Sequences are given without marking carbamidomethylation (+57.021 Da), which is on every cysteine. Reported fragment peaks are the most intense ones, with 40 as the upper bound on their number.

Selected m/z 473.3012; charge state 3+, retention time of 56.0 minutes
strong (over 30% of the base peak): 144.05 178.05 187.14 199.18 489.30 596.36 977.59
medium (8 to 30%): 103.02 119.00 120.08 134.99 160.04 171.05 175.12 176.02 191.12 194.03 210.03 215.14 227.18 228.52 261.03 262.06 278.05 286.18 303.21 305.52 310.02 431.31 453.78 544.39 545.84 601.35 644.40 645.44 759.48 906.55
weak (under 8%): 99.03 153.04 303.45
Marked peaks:
y(1) 175.12
y(2) 303.21
y(3) 431.31
y(4) 544.39
y(5) 645.44
y(6) 759.48
y(7) 906.55
y(7) 2+ 453.78
y(8) 977.59
y(8) 2+ 489.30
y(9) 2+ 545.84
y(10) 2+ 596.36
b(2) 227.18
a(2) 199.18
internal LT-CO 187.14
internal LT 215.14
internal TIA 286.18
immonium F 120.08
Best match: LLTIAFNTLKKR
Confidence: 0.99
Competing matches: -
Modified residues: none
Mass error: +0.1 ppm
Intensity explained: 56%
Bond coverage: 10 of 11
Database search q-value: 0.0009
Protein match: Large ribosomal subunit protein eL14 (RpL14, Q95ZE8)
Position in protein: 122-133
Organism: Drosophila virilis
Order not shown by the fragments: none

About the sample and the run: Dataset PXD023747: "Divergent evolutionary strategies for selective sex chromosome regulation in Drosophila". The biological material was derived from Drosophila virilis. Sample details: treatment: FLAG-only control pull-down; extract: anti-FLAG affinity purification, on-bead tryptic digest. Digestion: trypsin. MS2 spectra: HCD, acquired on Q Exactive HF.